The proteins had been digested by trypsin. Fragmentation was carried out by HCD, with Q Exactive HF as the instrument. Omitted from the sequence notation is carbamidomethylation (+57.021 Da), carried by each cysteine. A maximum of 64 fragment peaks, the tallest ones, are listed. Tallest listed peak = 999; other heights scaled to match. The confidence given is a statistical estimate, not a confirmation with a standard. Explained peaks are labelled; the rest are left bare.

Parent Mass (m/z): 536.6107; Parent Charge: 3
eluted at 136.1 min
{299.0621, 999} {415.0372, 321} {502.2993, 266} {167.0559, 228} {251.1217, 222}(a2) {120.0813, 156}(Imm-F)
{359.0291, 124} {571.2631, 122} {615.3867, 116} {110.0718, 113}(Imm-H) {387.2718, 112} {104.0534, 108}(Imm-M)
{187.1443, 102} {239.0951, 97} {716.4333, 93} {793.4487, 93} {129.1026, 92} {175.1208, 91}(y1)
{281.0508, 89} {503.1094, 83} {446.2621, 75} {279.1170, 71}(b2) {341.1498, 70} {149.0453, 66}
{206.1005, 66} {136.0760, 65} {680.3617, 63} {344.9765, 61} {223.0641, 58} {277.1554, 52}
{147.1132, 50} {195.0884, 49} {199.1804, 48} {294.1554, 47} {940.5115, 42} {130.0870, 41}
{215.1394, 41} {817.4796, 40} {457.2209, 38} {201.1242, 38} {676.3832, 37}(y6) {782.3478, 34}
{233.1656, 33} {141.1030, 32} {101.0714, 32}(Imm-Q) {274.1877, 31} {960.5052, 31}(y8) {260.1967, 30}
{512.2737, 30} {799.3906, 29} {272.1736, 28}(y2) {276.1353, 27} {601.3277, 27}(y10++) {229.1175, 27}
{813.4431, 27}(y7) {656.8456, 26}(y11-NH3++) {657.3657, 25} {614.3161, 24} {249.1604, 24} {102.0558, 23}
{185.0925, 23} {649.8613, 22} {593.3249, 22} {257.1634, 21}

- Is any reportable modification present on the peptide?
  Nope.

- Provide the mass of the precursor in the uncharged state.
  Result 1606.810 Da; calc: (m/z − 1.00728) × 3.

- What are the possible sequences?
  MFQIQFHTGFVPR
Confidence: high
Lower-ranked matches: n/a
Another precursor seems to contribute: HGVYNPNKIFGVTTLDIVR [z=4] - b2 at 195.09, y2 at 274.19, b3 at 294.16, y3 at 387.27, b4 at 457.22, y4 at 502.30, b5 at 571.26, y5 at 615.39, y6 at 716.43, y7 at 817.48